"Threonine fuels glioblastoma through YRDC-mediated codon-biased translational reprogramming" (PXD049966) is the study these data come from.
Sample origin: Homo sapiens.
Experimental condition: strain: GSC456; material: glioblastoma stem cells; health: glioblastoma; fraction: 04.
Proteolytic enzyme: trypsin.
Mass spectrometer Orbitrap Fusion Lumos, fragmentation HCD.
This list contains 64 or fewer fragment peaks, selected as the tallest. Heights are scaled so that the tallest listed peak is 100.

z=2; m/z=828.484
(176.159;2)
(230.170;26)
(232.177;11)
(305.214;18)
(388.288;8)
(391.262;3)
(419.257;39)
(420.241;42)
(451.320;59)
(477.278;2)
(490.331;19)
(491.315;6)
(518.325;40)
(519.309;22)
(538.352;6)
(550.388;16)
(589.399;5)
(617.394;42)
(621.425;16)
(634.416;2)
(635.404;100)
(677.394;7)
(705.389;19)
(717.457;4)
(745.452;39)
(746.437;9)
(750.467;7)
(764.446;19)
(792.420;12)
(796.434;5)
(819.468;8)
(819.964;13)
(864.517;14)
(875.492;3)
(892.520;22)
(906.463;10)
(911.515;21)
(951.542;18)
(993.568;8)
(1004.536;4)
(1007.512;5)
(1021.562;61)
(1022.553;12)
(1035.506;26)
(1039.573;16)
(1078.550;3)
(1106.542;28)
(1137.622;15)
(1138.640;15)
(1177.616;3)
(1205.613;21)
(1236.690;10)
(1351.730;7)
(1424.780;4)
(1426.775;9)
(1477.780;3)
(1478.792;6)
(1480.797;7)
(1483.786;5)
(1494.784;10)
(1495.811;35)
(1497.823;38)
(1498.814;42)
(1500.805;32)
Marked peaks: 305.214 = cleaved tag | 391.262 = a_1 | 419.257 = b_1 | 451.320 = y_1 | 490.331 = a_2 | 518.325 = b_2 | 538.352 = y_2 | 589.399 = a_3 | 617.394 = b_3 | 635.404 = y_3 | 717.457 = a_4 | 745.452 = b_4 | 746.437 = y_4-H2O | 764.446 = y_4 | 819.964 = parent-NH3^2+ | 875.492 = b_5-NH3 | 892.520 = b_5 | 911.515 = y_5 | 993.568 = a_6 | 1004.536 = b_6-NH3 | 1021.562 = b_6 | 1022.553 = y_6-NH3 | 1039.573 = y_6 | 1138.640 = y_7
Interpretation: (+304.21)-NVVQFEPSK(+304.21)
Posterior probability: 99%
Modifications: a TMTpro tag on the N-terminus and a TMTpro tag on K9
Formula: C63[13C]14H124N14[15N]4O21
Theoretical neutral mass: 1654.9540 Da
Explained intensity: 51%
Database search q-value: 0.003
Protein: Glycine--tRNA ligase (GARS1, P41250)
Position in protein: 493-501
Taxon: Homo sapiens
Peptide ends: one end was not made by the enzyme